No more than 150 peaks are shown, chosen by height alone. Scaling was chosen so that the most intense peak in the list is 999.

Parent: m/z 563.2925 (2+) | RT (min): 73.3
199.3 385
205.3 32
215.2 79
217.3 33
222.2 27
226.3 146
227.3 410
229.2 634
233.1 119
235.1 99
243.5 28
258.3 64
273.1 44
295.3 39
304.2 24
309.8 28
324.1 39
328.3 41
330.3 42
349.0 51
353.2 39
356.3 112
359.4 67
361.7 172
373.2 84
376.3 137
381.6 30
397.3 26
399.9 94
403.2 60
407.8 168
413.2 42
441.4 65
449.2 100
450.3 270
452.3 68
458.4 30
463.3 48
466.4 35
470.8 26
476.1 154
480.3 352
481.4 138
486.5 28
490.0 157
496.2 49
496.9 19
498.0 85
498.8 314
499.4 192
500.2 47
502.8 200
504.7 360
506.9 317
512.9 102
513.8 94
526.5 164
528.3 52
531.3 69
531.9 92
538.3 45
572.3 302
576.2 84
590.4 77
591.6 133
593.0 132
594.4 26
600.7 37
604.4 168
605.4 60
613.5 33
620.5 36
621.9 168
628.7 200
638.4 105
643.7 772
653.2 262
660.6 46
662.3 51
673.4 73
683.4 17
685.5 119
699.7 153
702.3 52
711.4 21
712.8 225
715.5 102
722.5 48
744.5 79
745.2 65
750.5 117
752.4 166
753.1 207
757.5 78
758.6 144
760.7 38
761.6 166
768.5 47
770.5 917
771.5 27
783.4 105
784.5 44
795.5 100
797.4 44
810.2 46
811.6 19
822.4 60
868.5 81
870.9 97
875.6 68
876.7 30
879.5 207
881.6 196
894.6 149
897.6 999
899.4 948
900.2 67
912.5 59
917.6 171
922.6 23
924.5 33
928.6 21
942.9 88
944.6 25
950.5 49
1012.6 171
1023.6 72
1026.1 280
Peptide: LLEPHC[Carbamidomethyl]FPL
Estimated confidence: secure, 99%
PTMs: carbamidomethylation on C6 | Protein: Complement component C7 (C7, P10643) | Protein positions: 555-563 | Protein's organism: Homo sapiens | Measured neutral mass: 1124.570 Da
Identified fragments: 199.3 a_2+, 227.3 b_2+, 229.2 y_2+, 328.3 a_3+, 356.3 b_3+, 376.3 y_3+, 450.3 y_7++, 498.0 b_8++ or y_8-H2O++, 506.9 y_8++, 590.4 b_5+, 673.4 y_5+, 722.5 a_6+, 750.5 b_6+, 770.5 y_6+, 771.5 y_6+ 13C, 879.5 b_7-H2O+, 897.6 b_7+, 899.4 y_7+, 900.2 y_7+ 13C, 1012.6 y_8+

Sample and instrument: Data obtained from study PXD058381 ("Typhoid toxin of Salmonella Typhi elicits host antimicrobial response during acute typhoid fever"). This sample is of Homo sapiens origin. Sample details: material: blood plasma, immunodepleted of 14 abundant proteins. Digested with trypsin. Instrument and fragmentation method: LTQ Orbitrap Elite, CID. Fragments were measured at unit resolution, so match them within 0.5 m/z.